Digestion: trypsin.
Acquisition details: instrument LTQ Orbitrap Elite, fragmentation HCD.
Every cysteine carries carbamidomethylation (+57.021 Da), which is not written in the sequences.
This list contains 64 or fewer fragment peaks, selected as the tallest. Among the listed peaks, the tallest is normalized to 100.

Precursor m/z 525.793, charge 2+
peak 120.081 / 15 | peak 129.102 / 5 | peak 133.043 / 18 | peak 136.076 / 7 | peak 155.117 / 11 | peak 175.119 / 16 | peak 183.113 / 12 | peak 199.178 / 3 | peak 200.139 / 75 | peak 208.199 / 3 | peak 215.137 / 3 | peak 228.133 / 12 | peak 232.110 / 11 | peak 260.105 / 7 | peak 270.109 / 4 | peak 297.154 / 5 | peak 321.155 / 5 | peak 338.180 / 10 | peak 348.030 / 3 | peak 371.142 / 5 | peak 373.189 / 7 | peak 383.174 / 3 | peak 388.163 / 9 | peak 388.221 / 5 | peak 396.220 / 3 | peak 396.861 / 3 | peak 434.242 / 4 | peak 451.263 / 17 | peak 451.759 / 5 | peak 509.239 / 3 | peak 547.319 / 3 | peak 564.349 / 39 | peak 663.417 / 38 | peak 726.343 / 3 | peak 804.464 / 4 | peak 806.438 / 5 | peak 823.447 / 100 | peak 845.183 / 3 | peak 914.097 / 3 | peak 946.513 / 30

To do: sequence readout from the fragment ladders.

Precursor: m/z 525.793; charge: 2+; neutral mass: 1049.571 Da.

Stepping through the y ions from the C-terminus, beginning from water plus a proton (19.018):
y1 175.119: +156.101 = R
y2 338.180: +163.061 = Y
y3 451.263: +113.083 = L/I
y4 564.349: +113.086 = L/I
y5 663.417: +99.068 = V
y6 823.447: +160.030 = C(+57.02)
From the last y ion to the whole peptide (MH+): 227.13 = a mass that would fit A + R, or L/I + N, or Q + V

From a start of one proton (1.007), the b ions read from the N-terminal end:
b2 228.133: +227.126 = a mass that would fit A + R, or L/I + N, or Q + V
b3 388.163: +160.030 = C(+57.02)

What the steps support is {227.126}CVLLYR; they leave the rest open. Any L could be I.

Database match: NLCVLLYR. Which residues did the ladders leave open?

Gap 227.126 -> NL (227.127)
Calculated mass 1049.569 Da; observed 1049.571 Da.

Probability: 99%
Matched peaks: 133.043 imm. C(cam), 136.076 imm. Y, 175.119 y1, 200.139 a2, 228.133 b2, 232.110 internal-CV-CO, 260.105 internal-CV, 321.155 y2-NH3, 338.180 y2, 373.189 internal-LCV, 388.163 b3, 434.242 y3-NH3, 451.263 y3, 547.319 y4-NH3, 564.349 y4, 663.417 y5, 823.447 y6